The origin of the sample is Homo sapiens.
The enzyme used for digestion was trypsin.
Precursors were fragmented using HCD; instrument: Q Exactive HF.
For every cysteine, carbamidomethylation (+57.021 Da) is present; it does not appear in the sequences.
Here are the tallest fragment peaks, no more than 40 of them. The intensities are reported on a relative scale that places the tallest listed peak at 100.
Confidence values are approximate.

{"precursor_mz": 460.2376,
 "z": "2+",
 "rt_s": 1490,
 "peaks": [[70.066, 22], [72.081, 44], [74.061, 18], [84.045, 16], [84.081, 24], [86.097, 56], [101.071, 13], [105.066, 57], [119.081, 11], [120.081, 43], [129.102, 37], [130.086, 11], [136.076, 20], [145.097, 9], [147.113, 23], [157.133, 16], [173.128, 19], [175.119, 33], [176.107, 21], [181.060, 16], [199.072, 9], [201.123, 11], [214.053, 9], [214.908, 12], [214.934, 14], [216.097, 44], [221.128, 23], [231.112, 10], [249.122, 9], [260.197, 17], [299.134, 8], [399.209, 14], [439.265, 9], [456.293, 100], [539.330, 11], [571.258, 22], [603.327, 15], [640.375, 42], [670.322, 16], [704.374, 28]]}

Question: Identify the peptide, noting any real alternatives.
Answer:
* SQTM[Oxidation]PALR 99%

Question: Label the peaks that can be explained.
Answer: 70.066 [immonium P]; 74.061 [immonium T]; 84.045 [immonium Q-NH3]; 86.097 [immonium L/I]; 101.071 [immonium Q]; 175.119 [y1]; 199.072 [b2-NH3]; 216.097 [b2]; 299.134 [b3-H2O]; 439.265 [y4-NH3]; 456.293 [y4]; 539.330 [y5-CH4SO]; 603.327 [y5]; 640.375 [y6-CH4SO]; 704.374 [y6]